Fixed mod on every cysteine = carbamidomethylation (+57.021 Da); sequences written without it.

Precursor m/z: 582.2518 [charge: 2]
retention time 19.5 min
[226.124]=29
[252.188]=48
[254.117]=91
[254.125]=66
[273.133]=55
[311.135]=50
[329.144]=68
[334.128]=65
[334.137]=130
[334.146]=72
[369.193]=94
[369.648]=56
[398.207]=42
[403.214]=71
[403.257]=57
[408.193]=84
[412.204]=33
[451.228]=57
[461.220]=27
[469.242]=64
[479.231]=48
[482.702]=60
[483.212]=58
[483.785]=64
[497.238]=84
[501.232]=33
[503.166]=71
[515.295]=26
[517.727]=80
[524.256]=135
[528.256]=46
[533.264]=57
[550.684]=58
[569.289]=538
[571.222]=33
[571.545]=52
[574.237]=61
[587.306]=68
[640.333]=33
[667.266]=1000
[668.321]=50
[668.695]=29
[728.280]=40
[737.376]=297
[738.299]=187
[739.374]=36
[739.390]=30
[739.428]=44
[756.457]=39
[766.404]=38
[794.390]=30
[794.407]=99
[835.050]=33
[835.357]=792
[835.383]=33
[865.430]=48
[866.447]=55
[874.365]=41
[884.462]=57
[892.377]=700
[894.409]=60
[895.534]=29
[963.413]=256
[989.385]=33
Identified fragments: y(5)+ 667.266, y(7)+ 835.357, y(8)+ 892.377, y(5)-H3PO4+ 569.289, y(7)-H3PO4+ 737.376, y(9)+ 963.413, y(6)+ 738.299, y(5)++ 334.137, y(7)-H3PO4++ 369.193, b(3)-H2O+ 254.117, b(6)+ 497.238, b(5)-H2O+ 408.193, y(10)++ 517.727, y(3)+ 403.214, b(4)+ 329.144, a(6)+ 469.242, precursor-H3PO4++ 533.264, b(4)-H2O+ 311.135, y(9)-H3PO4+ 865.430, b(6)-H2O+ 479.231, y(8)-H2O+ 874.365, b(10)+ 989.385, y(6)-H3PO4+ 640.333, y(8)-H3PO4+ 794.390
Leading candidate: EAAGPAPS[Phospho]PMR
Conf.: 0.99
Modified residues: phosphorylation on S8
Elemental formula: C45H75N14O18PS
Theoretical neutral mass: 1162.4842 Da
Precursor mass error: +4.2 ppm
Matched intensity: 70%
Source protein: Cell division cycle protein 20 homolog (CDC20, Q12834)
Protein positions: 34-44
Organism: Homo sapiens
Measured neutral mass: 1162.489 Da
Order not shown by the fragments: P7-S8, P9-M10

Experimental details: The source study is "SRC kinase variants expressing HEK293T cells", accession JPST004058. The biological source of the sample is Homo sapiens. Conditions of this sample: strain: HEK293T; material: cell lysate; extract: TiO2 phosphopeptide enrichment; genotype: GFP only (control). Protein digestion was performed with trypsin.